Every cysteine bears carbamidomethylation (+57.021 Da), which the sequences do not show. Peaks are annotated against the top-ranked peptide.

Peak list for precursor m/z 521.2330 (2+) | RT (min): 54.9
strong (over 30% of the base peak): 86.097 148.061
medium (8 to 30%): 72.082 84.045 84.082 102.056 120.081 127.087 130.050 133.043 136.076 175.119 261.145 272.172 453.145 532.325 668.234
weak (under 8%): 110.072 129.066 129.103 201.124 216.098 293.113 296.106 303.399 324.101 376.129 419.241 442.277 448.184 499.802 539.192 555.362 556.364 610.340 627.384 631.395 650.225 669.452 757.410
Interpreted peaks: 84.05: immonium E-18, 86.10: immonium L/I, 102.06: immonium E, 130.05: y1-18, 133.04: immonium C(cam), 136.08: immonium Y, 148.06: y1, 216.10: b2, 261.15: y2, 293.11: int YE, 296.11: int CY-28, 324.10: int CY, 376.13: b3, 453.15: int CYE, 539.19: b4, 650.23: b5-18, 668.23: b5
Suggested sequence: NTCYEIIE
Confidence: secure
Mods: only the fixed ones
Chemical formula: C44H68N10O17S
Theoretical neutral mass: 1040.4485 Da
Precursor mass error: +2.9 ppm
Share of listed intensity explained: 63%
Protein match: 5-amino-6-(D-ribitylamino)uracil--L-tyrosine 4-hydroxyphenyl transferase 1 (cofH1, Q6M161)
Organism: Methanococcus maripaludis
Observed mass: 1040.451 Da

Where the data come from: The sample comes from Methanococcus maripaludis. Experimental condition: strain: JJ (DSM 2067); genome: CP026606; material: cells; medium: McSe medium. Cleavage enzyme: trypsin. How were the spectra acquired? On Q Exactive, using HCD.